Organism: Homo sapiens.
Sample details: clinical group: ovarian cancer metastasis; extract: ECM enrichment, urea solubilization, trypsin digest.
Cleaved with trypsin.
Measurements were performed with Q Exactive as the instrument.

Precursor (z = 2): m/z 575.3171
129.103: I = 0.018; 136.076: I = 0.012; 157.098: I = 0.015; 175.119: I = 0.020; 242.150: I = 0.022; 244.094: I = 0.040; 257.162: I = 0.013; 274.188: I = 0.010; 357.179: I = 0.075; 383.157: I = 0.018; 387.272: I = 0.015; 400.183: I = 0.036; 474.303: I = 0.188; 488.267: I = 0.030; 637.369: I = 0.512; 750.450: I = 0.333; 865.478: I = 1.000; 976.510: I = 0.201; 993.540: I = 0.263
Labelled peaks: y1 +R at 175.119; y2 +V at 274.188; y3 +I at 387.272; y4 +S at 474.303; y5 +Y at 637.369; y6 +L at 750.450; y7 +D at 865.478; y8 +Q at 993.540; b1 +[+43.0058]-L at 157.098; b3 +QD at 400.183; y8-NH3 at 976.510; y8-H2O++ at 488.267; b3-NH3 at 383.157; a1 at 129.103; a2 at 257.162; internal QD at 244.094; internal QDL at 357.179; Y immonium at 136.076
Top hit: [+43.0058]-LQDLYSIVR (90%)
Modified residues: carbamylation on the N-terminus; Intensity explained: 99%; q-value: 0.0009; Protein's organism: Homo sapiens; Neutral mass: 1148.620 Da; Residues whose order the peaks leave open: none